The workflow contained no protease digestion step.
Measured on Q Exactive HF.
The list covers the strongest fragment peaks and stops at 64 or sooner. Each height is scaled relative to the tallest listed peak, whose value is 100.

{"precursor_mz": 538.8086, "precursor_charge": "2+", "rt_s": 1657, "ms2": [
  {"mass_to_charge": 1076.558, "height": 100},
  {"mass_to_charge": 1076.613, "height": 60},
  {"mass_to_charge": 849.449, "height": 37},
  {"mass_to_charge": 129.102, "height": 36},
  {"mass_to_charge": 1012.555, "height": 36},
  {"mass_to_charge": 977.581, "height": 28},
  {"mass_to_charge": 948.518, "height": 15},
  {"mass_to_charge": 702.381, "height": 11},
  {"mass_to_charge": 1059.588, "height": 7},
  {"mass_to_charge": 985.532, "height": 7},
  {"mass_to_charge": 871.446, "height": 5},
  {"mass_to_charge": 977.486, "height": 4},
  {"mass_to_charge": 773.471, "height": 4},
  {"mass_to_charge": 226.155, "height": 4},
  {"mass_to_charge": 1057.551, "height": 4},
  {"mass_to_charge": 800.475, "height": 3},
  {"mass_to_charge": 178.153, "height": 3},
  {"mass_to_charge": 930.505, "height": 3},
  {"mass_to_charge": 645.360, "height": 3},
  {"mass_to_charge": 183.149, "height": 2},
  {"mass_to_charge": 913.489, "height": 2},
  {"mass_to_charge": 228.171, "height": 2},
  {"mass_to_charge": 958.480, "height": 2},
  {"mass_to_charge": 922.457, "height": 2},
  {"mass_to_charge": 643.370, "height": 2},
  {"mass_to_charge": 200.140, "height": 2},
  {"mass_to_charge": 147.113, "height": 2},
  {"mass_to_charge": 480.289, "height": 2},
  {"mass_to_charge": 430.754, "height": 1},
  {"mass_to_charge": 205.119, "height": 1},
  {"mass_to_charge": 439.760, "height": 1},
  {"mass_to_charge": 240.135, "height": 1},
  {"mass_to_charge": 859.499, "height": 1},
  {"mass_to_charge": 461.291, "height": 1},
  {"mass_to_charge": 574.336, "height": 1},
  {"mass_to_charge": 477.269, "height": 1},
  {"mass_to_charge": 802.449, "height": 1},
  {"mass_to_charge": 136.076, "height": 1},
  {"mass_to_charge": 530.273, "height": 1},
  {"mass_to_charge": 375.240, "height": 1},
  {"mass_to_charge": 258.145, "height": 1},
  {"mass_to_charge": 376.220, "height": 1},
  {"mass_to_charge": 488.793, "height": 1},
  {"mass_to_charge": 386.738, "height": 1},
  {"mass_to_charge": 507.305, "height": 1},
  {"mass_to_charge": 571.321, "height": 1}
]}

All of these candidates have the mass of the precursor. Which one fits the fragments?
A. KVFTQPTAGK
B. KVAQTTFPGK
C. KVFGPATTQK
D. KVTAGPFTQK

Choose C, KVFGPATTQK. Compare the matched b and y ions: 9 for A, 5 for B, 11 for C and 7 for D.

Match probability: 99%
What each peak is: y1 147.113 | y3 376.220 | y4 477.269 | y6 645.360 | y7 702.381 | y8 849.449 | y9 948.518 | b2 228.171 | b3 375.240 | b8 802.449 | b9 930.505 | y1-H2O 129.102 | y2-NH3 258.145 | b9-NH3 913.489 | parent 1076.613